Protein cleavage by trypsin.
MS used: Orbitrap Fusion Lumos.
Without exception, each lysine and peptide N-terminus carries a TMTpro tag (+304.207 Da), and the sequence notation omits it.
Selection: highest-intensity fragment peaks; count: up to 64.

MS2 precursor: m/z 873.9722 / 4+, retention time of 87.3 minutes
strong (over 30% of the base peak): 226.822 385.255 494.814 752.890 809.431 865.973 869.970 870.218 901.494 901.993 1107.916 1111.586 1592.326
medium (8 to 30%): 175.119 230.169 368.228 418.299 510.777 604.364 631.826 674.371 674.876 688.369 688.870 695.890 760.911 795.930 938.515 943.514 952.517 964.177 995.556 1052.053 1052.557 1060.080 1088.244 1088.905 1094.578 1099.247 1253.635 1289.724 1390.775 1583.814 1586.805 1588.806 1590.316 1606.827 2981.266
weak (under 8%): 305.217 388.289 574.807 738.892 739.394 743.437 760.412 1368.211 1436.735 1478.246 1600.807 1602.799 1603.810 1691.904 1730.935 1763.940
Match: IADRMEQNLELLATAETWDNGKPIR [near certain, 99%]
Modifications: only the fixed ones; Molecular formula: C140[13C]14H252N38[15N]4O47S; Bonds covered: 17 of 24; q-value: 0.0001; Neutral mass: 3491.860 Da; Order not shown by the fragments: A2-D3, R4-E6, W18-D19, N20-K22, P23-I24
Ions assigned:
y1: 175.119
whole tag: 305.217
y3-NH3: 368.228
y3: 385.255
b1: 418.299
y6 2+: 494.814
b6 2+: 510.777
b7 2+: 574.807
b3: 604.364
b8 2+: 631.826
b9 2+: 688.369
b9 2+ M+1: 688.870
y9 2+: 695.890
b4-NH3: 743.437
b10 2+: 752.890
y10 2+: 760.412
y10 2+ M+1: 760.911
y11 2+: 795.930
b11 2+: 809.431
b12 2+: 865.973
b13 2+: 901.494
b13 2+ M+1: 901.993
y14 2+: 938.515
b16 2+: 1052.053
b16 2+ M+1: 1052.557
y8: 1289.724
y9: 1390.775
y12: 1691.904
b12: 1730.935